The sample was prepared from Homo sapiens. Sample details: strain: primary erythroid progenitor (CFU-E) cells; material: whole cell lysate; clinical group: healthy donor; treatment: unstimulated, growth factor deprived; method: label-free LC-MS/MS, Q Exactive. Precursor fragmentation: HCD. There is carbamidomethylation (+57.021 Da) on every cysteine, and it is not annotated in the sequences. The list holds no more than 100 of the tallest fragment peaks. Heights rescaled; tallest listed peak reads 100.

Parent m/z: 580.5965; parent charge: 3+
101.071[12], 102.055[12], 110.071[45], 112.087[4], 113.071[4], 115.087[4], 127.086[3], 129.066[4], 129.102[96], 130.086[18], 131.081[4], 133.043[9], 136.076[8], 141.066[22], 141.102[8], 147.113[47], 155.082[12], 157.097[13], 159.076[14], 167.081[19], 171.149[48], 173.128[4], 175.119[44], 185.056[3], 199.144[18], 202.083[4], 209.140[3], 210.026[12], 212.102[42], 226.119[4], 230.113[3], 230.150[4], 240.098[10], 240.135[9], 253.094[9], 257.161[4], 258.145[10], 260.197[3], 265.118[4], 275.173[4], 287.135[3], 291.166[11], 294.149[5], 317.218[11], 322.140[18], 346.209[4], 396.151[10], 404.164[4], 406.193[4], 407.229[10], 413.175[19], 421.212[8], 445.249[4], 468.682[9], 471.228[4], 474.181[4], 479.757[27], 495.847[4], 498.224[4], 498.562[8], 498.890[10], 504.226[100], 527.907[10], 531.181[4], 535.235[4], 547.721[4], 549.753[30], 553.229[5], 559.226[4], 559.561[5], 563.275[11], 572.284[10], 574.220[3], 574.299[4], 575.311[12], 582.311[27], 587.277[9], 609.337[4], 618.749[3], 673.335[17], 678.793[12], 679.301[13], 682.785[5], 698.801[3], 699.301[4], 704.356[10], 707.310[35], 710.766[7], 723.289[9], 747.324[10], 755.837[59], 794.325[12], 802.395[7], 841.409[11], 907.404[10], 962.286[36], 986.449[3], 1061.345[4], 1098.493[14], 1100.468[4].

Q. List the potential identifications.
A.
1. ASAPGSGNPCHEASAAQK - 0.99

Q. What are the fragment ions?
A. y15 3+ 504.226 | y1-H2O 129.102 | y15 2+ 755.837 | y1 147.113 | Imm-H 110.071 | b3-H2O 212.102 | y14 2+ 707.310 | y10 2+ 549.753 | b2-H2O 141.066 | PGSGN internal 413.175 | y1-NH3 130.086 | b2 159.076 | y10 1098.493 | Imm-Q 101.071 | Imm-E 102.055 | y6 575.311 | y13 2+ 678.793 | y8 841.409 | y2-NH3 258.145 | y7 704.356 | y15-NH3 2+ 747.324 | y16 3+ 527.907 | Imm-C(cam) 133.043 | y8 2+ 421.212 | y3 346.209 | a2 131.081 | y2 275.173 | APG internal 226.119 | y14-NH3 2+ isotope 699.301 | y2-H2O 257.161 | GSG internal 202.083 | b6 471.228 | b3 230.113 | b13 2+ 618.749 | y14-NH3 2+ 698.801